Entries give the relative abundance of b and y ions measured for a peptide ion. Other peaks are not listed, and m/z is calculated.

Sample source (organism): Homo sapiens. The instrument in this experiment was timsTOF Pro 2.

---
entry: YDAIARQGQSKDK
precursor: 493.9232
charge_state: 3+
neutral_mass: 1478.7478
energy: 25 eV
mzs: [279.098,350.135,477.267,509.275,565.817,601.336,658.849,662.347,667.328,790.405,946.506,1003.496,1017.544]
intensities: [18,30,45,64,47,100,47,49,51,36,19,30,18]
ann: ["b2","b3","y4","y9 2+","y10 2+","y11 2+","y12 2+","y6","b12 2+","y7","y8","b9","y9"]

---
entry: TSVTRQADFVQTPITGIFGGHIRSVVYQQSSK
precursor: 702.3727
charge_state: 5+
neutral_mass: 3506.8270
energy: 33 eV
mzs: [449.235,503.751,545.304,553.285,617.315,647.859,667.839,673.363,716.389,744.400,744.900,773.410,839.426,846.944,859.427,903.487,908.484,931.997,982.521,1006.495,1039.039,1039.063,1105.564,1138.113,1202.143]
intensities: [44,100,36,62,42,72,72,51,57,7,73,70,63,50,65,49,6,59,42,35,34,24,14,80,53]
ann: ["y4","b9 2+","b5","b10 2+","b11 2+","y11 2+","b12 2+","b6","y12 2+","b7","y13 2+","y14 2+","y7","y15 2+","b8","y16 2+","b17 2+","y17 2+","y18 2+","b9","b20 2+","y19 2+","b10","y21 2+","y22 2+"]

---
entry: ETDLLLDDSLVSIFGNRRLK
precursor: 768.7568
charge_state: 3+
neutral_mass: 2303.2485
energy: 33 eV
mzs: [346.124,372.235,459.209,572.293,685.377,695.420,752.933,800.404,810.447,866.989,923.531,980.073,1023.037,1037.586,1088.110]
intensities: [36,33,40,44,29,37,39,33,100,78,71,35,15,29,27]
ann: ["b3","y6 2+","b4","b5","b6","y12 2+","y13 2+","b7","y14 2+","y15 2+","y16 2+","y17 2+","b18 2+","y18 2+","y19 2+"]

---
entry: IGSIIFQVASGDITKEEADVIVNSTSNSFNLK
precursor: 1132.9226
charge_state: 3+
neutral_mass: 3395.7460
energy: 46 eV
mzs: [371.229,484.313,605.807,608.340,722.383,759.440,809.415,894.973,929.545,930.491,933.958,988.005,997.495,1037.539,1094.081,1111.538,1143.615,1188.626,1191.095,1210.606,1301.710,1323.690,1513.770,1569.286]
intensities: [69,100,63,36,35,66,81,60,43,68,92,93,87,48,54,32,43,59,46,98,50,50,60,63]
ann: ["b4","b5","y11 2+","y5","y6","b7","y7","b17 2+","b9","b18 2+","y17 2+","b19 2+","y9","b20 2+","b21 2+","y10","b22 2+","b12","y22 2+","y11","b13","y12","y28 2+","b30 2+"]

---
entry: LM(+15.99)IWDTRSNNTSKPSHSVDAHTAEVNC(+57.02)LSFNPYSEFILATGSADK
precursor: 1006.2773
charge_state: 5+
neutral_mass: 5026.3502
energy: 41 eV
mzs: [333.177,420.209,477.230,578.278,649.315,718.335,749.875,762.399,806.896,875.483,923.947,980.489,1022.552,1093.518,1133.541,1151.594,1238.626]
intensities: [88,61,51,65,100,64,88,44,69,76,57,45,48,60,65,89,79]
ann: ["y3","y4","y5","y6","y7","b12 2+","y14 2+","y8","y15 2+","y9","y17 2+","y18 2+","y10","b19 2+","b9","y11","y12"]

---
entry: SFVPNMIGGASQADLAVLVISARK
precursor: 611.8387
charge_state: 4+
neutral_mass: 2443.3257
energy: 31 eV
mzs: [235.108,334.176,374.251,461.283,535.358,545.272,574.367,592.872,628.390,673.436,676.312,692.420,735.936,771.454,786.520,789.396,799.965,828.476,846.418,885.588,903.439,950.538,956.625,974.476,1069.709,1255.773,1383.832]
intensities: [37,50,27,52,68,73,57,42,100,94,71,63,71,39,59,37,31,62,44,39,30,59,42,32,29,6,21]
ann: ["b2","b3","y3","y4","y10 2+","b5","y5","y11 2+","y12 2+","y6","b6","y13 2+","y14 2+","y15 2+","y7","b7","y16 2+","y17 2+","b8","y8","b9","y19 2+","y9","b10","y10","y12","y13"]

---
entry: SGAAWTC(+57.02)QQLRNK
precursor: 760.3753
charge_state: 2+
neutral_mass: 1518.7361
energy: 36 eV
mzs: [473.214,530.341,658.399,786.458,990.410,1047.536,1233.616,1373.638]
intensities: [42,100,27,52,34,47,51,58]
ann: ["b5","y4","y5","y6","b9","y8","y9","b12"]

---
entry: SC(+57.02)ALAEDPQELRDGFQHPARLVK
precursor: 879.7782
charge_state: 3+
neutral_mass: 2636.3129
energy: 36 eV
mzs: [319.107,432.191,576.835,632.271,683.456,747.298,768.942,820.515,946.018,1003.532,1068.053,1101.452,1103.572,1152.664,1160.114,1195.632]
intensities: [63,76,74,91,61,64,97,18,90,50,79,37,59,40,40,100]
ann: ["b3","b4","y10 2+","b6","y6","b7","y13 2+","y7","y16 2+","y17 2+","y18 2+","b10","y19 2+","y10","y20 2+","y21 2+"]

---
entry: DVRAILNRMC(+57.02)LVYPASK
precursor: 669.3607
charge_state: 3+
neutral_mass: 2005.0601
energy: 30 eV
mzs: [402.235,469.780,565.298,615.316,664.366,668.409,669.836,671.858,721.392,802.924,886.969,930.485]
intensities: [68,100,51,48,93,13,63,78,63,63,16,76]
ann: ["y4","b8 2+","y5","b10 2+","y6","b6","y11 2+","b11 2+","b12 2+","b13 2+","b15 2+","b16 2+"]

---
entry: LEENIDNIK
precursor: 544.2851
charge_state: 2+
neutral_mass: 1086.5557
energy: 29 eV
mzs: [243.134,260.197,374.240,486.219,489.267,599.304,602.351,716.394,845.436,974.479]
intensities: [69,40,56,26,48,73,65,43,100,77]
ann: ["b2","y2","y3","b4","y4","b5","y5","y6","y7","y8"]

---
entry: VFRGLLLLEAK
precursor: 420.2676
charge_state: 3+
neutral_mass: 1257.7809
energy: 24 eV
mzs: [347.193,403.245,460.267,460.277,573.351,573.361,580.364,686.435,686.445,799.519,799.529]
intensities: [68,100,77,57,80,56,36,47,29,62,35]
ann: ["y3","b3","b4","y4","b5","y5","y10 2+","b6","y6","b7","y7"]

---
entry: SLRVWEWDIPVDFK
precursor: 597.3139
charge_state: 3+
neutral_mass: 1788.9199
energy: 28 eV
mzs: [294.181,303.168,409.208,456.293,479.251,508.277,510.263,536.764,593.306,605.329,642.372,718.413,771.415,795.409,833.440,957.494,1019.520,1072.521,1185.605]
intensities: [30,24,30,18,39,26,28,44,8,100,25,25,28,32,29,19,22,30,19]
ann: ["y2","y5 2+","y3","b4","b7 2+","y4","y8 2+","b8 2+","b9 2+","y5","b5","y6","b6","y12 2+","y7","b7","y8","b8","b9"]

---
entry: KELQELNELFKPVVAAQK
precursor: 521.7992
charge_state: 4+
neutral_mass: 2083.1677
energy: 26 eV
mzs: [275.171,371.229,417.246,494.303,499.287,516.314,550.845,615.366,615.382,628.330,672.388,712.435,741.414,784.938,793.451,834.472,840.530,855.457,857.480,984.500,987.599,1100.683,1244.652]
intensities: [64,42,69,66,23,39,89,36,14,100,37,55,56,39,26,60,56,46,44,28,62,27,33]
ann: ["y2","b3","y4","y9 2+","b4","y5","y10 2+","y11 2+","y6","b5","y12 2+","y7","b6","b13 2+","y14 2+","b14 2+","y8","b7","y15 2+","b8","y9","y10","b10"]

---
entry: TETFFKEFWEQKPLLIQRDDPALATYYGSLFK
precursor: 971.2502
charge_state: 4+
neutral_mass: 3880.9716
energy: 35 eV
mzs: [551.319,877.445,1049.530,1141.115,1330.704,1345.610,1601.763]
intensities: [78,64,72,100,33,86,79]
ann: ["y5","y7","y9","y20 2+","y12","b10","b12"]